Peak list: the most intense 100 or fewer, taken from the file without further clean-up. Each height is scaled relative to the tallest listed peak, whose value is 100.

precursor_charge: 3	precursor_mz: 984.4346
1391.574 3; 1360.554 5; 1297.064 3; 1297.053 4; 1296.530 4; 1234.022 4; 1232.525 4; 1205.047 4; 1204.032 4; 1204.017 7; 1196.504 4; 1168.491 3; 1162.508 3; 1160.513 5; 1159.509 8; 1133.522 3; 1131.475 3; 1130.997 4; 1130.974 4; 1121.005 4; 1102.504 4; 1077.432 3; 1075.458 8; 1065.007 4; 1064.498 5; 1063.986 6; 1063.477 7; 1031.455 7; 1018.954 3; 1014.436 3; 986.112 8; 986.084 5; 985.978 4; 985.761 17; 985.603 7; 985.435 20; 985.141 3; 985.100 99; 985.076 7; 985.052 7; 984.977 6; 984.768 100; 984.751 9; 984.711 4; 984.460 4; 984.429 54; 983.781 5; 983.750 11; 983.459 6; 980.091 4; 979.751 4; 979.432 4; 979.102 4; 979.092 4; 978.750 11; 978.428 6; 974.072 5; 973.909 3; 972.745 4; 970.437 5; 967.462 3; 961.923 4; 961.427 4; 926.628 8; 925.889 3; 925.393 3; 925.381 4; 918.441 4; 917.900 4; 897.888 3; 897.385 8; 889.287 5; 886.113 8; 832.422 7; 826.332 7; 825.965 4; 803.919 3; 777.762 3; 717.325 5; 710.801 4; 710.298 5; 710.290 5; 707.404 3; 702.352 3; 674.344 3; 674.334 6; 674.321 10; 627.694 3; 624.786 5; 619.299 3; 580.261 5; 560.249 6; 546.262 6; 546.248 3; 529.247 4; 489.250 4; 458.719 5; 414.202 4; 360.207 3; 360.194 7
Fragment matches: y3 = 360.194, y9 2+ = 458.719, y4 = 489.250, y5-NH3 = 529.247, y5 = 546.262, b9 2+ = 560.249, y12 2+ = 580.261, y7 = 674.321, y14 2+ = 710.298, y14 2+ 13C = 710.801, b12 2+ = 717.325, b6 = 826.332, b16 2+ = 925.393, b16 2+ 13C = 925.889, prec-H2O 3+ = 978.428, prec-NH3 3+ = 978.750, prec-NH3 3+ 13C = 979.092, prec-NH3 3+ 13C2 = 979.432, prec 3+ = 984.429, y10-NH3 = 1014.436, y10 = 1031.455, y21 2+ = 1063.477, y21 2+ 13C = 1063.986, b19 2+ = 1075.458, y11 = 1102.504, b20-NH3 2+ = 1130.974, b20-NH3 2+ 13C = 1131.475, y12 = 1159.509, y12 13C = 1160.513, b24 2+ = 1296.530, b25 2+ = 1360.554
Leading candidate: RPQY[Phospho]SNPPVQGEVMEGADNQGAGEQGR (confidence 85%); RPQYS[Phospho]NPPVQGEVMEGADNQGAGEQGR (confidence 10%)
Mass error: +5.2 ppm; Matched intensity: 29%; Neutral mass: 2950.282 Da; Order not fixed by the main ion series: R1-N6, P7-V9, Q10-E12, M14-E15, G21-A22, G26-R27

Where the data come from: Sample species: Homo sapiens. Recorded for this sample: strain: HEK293T; material: cell lysate; extract: TiO2 phosphopeptide enrichment. Cleaved with trypsin.